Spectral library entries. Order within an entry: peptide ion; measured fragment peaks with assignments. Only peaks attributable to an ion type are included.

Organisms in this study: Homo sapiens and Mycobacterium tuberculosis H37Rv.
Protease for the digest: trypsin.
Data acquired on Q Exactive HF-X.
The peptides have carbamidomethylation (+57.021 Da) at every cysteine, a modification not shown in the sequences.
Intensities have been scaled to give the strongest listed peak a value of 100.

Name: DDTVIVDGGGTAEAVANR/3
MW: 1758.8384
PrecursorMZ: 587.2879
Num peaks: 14
102.055 38 Imm-E
175.119 93 y1
231.061 47 b2
314.097 99 b3-H2O
332.108 79 b3
360.198 88 y3
413.166 69 b4-H2O
431.177 38 b4
459.267 100 y4
530.304 88 y5
659.345 83 y6
730.384 60 y7
871.429 39 y9-NH3
1117.518 52 y12
Match confidence: high

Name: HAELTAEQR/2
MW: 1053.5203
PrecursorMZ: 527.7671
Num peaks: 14
110.072 100 Imm-H
175.120 18 y1
181.109 29 a2
209.104 67 b2
303.178 26 y2
320.137 18 b3-H2O
338.147 14 b3
451.230 5 b4
518.764 7 precursor-H2O++
604.307 11 y5
717.391 19 y6
828.422 7 y7-H2O
846.434 69 y7
917.471 62 y8
Match confidence: high